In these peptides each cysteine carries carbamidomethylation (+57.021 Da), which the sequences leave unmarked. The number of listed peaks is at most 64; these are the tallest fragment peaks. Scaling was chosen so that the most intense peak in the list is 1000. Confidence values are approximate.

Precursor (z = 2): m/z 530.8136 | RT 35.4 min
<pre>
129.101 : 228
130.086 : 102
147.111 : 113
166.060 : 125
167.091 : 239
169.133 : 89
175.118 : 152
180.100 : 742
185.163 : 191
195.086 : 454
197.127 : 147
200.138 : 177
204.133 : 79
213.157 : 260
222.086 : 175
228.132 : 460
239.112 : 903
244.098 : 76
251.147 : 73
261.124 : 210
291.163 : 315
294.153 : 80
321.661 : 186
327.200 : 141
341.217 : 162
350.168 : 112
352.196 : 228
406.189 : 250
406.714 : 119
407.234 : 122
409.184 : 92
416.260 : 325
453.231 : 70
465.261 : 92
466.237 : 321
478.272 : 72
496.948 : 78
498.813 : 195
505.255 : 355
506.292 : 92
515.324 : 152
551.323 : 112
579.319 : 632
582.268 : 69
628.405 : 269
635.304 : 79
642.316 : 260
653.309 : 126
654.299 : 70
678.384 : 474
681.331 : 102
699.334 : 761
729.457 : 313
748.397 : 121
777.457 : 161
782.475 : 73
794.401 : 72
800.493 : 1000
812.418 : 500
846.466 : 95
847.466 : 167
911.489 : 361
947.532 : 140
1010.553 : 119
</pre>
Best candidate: LM[Oxidation]ATLVGALR [99%]
Mods: oxidation on M2 | Calculated mass: 1059.6111 Da | Precursor error: +1.5 ppm | Bonds covered: 7 of 9 | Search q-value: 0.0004 | Precursor neutral mass: 1059.613 Da | Residues the ladder does not order: G7-L9
Interpreted peaks:
mz,ion
800.493,y8
416.260,y4
729.457,y7
628.405,y6
261.124,b2
498.813,parent-CH4SO^2
175.118,y1
515.324,y5
197.127,b2-CH4SO
947.532,y9
465.261,y9-H2O^2
782.475,y8-H2O

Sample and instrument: Digestion: trypsin. Acquired on Orbitrap Exploris 480 with HCD.